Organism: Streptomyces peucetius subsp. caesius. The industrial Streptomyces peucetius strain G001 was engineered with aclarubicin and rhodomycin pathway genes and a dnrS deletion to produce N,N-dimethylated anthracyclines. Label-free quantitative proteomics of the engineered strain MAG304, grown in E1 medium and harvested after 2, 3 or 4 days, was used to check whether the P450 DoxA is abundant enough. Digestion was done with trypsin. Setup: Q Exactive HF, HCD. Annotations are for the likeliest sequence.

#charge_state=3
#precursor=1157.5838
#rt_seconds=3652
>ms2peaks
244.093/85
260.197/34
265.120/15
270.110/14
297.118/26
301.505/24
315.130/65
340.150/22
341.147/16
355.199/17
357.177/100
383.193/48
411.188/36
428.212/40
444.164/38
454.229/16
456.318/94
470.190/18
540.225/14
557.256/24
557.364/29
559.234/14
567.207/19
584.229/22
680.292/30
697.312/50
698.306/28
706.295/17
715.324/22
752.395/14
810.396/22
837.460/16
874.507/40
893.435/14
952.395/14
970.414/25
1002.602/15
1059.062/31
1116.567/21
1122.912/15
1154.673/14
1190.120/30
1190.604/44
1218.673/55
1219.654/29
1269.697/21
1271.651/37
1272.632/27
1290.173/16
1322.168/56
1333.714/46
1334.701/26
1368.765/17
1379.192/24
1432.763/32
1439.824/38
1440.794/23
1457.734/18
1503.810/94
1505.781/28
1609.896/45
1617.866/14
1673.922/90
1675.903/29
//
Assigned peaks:
ion	m/z
b3	357.177
y4	456.318
y14	1503.810
y16	1673.922
int NE	244.093
int NEA	315.130
y24²⁺	1322.168
y11	1218.673
b7-H2O	697.312
y12	1333.714
y8	874.507
b4	428.212
y23²⁺	1271.651
b4-NH3	411.188
y2	260.197
y13	1432.763
y20²⁺	1059.062
y22²⁺	1190.120
y5	557.364
b7-NH3	698.306
int NEA-H2O	297.118
b5	557.256
b8-H2O	810.396
b3-NH3	340.150
b7	715.324
y12-CH4SO	1269.697
y21²⁺	1116.567
y27²⁺	1457.734
y13-CH4SO	1368.765
y16²⁺	837.460
y24-CH4SO²⁺	1290.173
int TY	265.120
y9	1002.602
y14²⁺	752.395
y11-CH4SO	1154.673
b5-NH3	540.225
Call: INEAEGTITYFDSENIGIAVDSEKGLM(+15.99)TPVIK
Confidence: almost certain
Mods: oxidation on M27
Cleavages seen: 19 of 31
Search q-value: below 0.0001
Source protein: Dihydrolipoamide acetyltransferase component of pyruvate dehydrogenase complex (sucB, A0ABY6I6W8)
Taxon: Streptomyces peucetius
Observed mass: 3469.730 Da
Residues whose order the peaks leave open: I1-E3, G6-T7, S13-I16, G17-I18, S22-E23, G25-M27, P29-V30, I31-K32